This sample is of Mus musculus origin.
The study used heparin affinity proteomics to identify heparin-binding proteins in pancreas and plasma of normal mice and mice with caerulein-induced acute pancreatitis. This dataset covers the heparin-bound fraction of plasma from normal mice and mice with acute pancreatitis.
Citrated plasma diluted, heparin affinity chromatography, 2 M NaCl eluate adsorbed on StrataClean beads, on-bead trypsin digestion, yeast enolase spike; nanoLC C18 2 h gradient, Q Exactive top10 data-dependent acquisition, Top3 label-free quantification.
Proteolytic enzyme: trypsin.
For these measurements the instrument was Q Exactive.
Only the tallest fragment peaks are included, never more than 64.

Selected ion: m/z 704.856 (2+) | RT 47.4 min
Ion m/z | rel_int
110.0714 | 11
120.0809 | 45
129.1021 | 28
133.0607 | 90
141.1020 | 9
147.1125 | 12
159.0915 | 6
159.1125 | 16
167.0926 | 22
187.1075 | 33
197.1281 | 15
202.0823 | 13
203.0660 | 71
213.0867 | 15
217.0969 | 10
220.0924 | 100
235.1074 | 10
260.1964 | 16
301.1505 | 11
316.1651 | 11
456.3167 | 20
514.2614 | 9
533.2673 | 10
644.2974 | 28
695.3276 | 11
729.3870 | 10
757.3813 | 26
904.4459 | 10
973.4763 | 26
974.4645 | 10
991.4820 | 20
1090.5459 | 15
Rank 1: KDNTGQIFSVVSN, 99%
PTMs: none | Elemental formula: C60H97N17O22 | Intensity explained: 74% | Cleavages seen: 7 of 12 | Protein match: Thrombospondin-1 (Thbs1, P35441) | Species: Mus musculus | Observed mass: 1407.697 Da | Order not shown by the fragments: K1-Q6
Fragment ions:
133.0607,y1
220.0924,y2
644.2974,b6
757.3813,b7
904.4459,b8
991.4820,b9
1090.5459,b10
202.0823,y2-18
203.0660,y2-17
301.1505,y3-18
973.4763,b9-18
974.4645,b9-17
729.3870,a7
159.1125,internal SV-28
187.1075,internal SV
217.0969,internal FS-18
235.1074,internal FS
120.0809,imm. F